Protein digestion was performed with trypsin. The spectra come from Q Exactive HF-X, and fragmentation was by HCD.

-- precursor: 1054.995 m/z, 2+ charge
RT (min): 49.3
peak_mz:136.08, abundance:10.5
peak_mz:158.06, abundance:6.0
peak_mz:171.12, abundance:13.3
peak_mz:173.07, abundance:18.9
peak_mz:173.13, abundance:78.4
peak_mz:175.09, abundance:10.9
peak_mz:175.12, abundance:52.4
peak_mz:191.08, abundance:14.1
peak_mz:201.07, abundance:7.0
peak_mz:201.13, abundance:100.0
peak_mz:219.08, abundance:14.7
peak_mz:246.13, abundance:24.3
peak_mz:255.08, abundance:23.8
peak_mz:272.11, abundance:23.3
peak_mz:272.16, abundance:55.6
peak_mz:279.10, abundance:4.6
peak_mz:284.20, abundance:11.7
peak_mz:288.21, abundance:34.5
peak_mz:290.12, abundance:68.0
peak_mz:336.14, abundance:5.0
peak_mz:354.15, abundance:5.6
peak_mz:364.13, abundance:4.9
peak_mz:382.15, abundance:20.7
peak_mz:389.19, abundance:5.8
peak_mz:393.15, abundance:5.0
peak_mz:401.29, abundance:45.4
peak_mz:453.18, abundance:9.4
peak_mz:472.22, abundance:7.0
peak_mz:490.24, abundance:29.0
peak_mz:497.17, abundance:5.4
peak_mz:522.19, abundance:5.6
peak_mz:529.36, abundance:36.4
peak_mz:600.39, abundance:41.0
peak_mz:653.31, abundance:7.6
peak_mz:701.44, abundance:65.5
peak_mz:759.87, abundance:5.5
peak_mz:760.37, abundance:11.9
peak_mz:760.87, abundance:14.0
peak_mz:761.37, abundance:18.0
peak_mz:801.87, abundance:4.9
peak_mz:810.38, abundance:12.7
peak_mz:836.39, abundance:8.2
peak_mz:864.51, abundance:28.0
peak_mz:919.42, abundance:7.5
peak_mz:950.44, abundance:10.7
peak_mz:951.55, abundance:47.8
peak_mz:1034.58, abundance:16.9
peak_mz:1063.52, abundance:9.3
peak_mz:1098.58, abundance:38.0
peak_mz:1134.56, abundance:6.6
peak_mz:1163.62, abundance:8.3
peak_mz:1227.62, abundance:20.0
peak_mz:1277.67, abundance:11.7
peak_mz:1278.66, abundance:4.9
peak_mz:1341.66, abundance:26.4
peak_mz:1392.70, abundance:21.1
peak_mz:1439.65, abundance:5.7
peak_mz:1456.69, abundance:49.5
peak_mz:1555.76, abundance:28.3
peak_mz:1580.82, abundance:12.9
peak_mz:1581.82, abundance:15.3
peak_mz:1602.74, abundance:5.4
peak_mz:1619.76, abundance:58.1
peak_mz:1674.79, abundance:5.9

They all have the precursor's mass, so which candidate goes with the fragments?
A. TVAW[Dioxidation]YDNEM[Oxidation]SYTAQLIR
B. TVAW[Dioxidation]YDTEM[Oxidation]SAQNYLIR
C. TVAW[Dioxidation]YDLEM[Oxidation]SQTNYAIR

A. Ion types: b and y; matched: 18 for A, 12 for B and 11 for C.

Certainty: 0.90
Assigned peaks: 201.13 is b2, 173.13 is a2, 290.12 is internal-AW[Dioxidation], 701.44 is y6, 1619.76 is y13, 272.16 is b3, 175.12 is y1, 1456.69 is y12, 951.55 is y8, 401.29 is y3, 600.39 is y5, 1098.58 is y9, 529.36 is y4, 288.21 is y2, 490.24 is b4, 1555.76 is y13-CH4SO, 864.51 is y7, 1341.66 is y11, 1392.70 is y12-CH4SO, 382.15 is internal-W[Dioxidation]Y, 1227.62 is y10, 1034.58 is y9-CH4SO, 171.12 is internal-VA, 810.38 is y13++, 1277.67 is y11-CH4SO, 136.08 is imm(Y), 453.18 is internal-AW[Dioxidation]Y, 1163.62 is y10-CH4SO, 653.31 is b5, 919.42 is y14++, 472.22 is b4-H2O, 389.19 is internal-VAW[Dioxidation], 522.19 is internal-YDNE, 354.15 is internal-W[Dioxidation]Y-CO, 497.17 is internal-W[Dioxidation]YD, 1602.74 is y13-NH3, 393.15 is internal-YDN, 801.87 is y13-NH3++, 279.10 is internal-YD